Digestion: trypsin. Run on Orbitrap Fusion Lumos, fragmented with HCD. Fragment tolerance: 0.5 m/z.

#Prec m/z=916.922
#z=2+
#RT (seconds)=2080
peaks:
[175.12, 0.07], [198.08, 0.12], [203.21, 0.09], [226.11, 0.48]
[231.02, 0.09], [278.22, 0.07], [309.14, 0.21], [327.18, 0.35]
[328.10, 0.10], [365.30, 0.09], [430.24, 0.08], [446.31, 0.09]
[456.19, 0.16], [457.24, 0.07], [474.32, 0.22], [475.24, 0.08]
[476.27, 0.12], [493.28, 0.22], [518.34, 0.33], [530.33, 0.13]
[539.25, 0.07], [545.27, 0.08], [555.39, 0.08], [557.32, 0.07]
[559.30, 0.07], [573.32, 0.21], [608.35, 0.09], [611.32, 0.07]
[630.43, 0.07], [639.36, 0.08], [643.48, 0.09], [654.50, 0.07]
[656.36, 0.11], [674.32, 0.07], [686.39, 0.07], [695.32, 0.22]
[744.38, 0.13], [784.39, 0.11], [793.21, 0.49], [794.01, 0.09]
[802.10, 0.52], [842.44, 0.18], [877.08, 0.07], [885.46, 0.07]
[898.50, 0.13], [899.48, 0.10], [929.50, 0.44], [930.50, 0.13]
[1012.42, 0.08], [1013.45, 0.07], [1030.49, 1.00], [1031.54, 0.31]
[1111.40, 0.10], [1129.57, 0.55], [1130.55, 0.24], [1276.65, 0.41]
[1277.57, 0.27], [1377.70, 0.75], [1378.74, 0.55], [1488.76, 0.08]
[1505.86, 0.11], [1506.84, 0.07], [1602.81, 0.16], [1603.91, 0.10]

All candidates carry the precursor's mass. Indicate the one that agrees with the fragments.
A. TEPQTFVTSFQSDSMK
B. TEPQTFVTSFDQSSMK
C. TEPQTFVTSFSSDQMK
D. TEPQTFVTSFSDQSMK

Answer: D

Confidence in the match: very high
Ion assignments:
- a2, 203.21
- b2, 231.02
- y2, 278.22
- y3, 365.30
- b4, 456.19
- y4-17, 476.27
- y4, 493.28
- b5-18, 539.25
- b5, 557.32
- y5, 608.35
- b6-18, 686.39
- y6, 695.32
- y13-18^2, 744.38
- y14^2, 802.10
- y7, 842.44
- y8, 929.50
- y8 iso1, 930.50
- y9-18, 1012.42
- y9, 1030.49
- y9 iso1, 1031.54
- y10, 1129.57
- y10 iso1, 1130.55
- y11, 1276.65
- y11 iso1, 1277.57
- y12, 1377.70
- y12 iso1, 1378.74
- y13-17, 1488.76
- y13, 1505.86
- y13 iso1, 1506.84
- y14, 1602.81
- y14 iso1, 1603.91